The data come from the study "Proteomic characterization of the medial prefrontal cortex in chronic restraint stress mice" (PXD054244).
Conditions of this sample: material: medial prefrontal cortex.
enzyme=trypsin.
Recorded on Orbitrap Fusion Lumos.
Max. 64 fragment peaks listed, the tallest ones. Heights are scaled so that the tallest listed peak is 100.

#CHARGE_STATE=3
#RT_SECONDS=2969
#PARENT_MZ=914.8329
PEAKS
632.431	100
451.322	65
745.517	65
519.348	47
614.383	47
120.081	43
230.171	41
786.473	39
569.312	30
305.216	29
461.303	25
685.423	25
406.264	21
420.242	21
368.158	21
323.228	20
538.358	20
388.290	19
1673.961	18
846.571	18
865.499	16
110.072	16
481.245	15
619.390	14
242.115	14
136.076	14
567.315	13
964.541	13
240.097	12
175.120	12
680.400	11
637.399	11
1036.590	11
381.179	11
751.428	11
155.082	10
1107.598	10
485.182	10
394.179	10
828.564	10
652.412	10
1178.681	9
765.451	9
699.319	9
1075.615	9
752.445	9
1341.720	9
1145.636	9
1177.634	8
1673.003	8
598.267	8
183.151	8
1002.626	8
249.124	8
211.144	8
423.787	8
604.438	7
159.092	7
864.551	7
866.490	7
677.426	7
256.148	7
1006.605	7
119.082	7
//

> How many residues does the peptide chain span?
19 amino acid residues.

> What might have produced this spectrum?
(+304.21)-TIIITC(+57.02)SFTPGSC(+57.02)TLTAYK(+304.21)
Confidence: 0.99

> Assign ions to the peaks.
ion	m/z
imm F	120.081
imm Y	136.076
internal PG	155.082
internal PGS	242.115
internal FT	249.124
tag ion	305.216
b1	406.264
y1	451.322
b2	519.348
a3	604.438
y2	614.383
b3	632.431
y3	685.423
b4	745.517
y4	786.473
b5-H2O	828.564
b5	846.571
b6	1006.605
b7-H2O	1075.615

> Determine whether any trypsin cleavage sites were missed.
No, none.

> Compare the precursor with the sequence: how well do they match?
Error in ppm: +5.1 (calculated m/z 914.8282).

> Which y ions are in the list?
y1, y2, y3 and y4.

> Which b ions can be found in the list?
b1, b2, b3, b4, b5 and b6.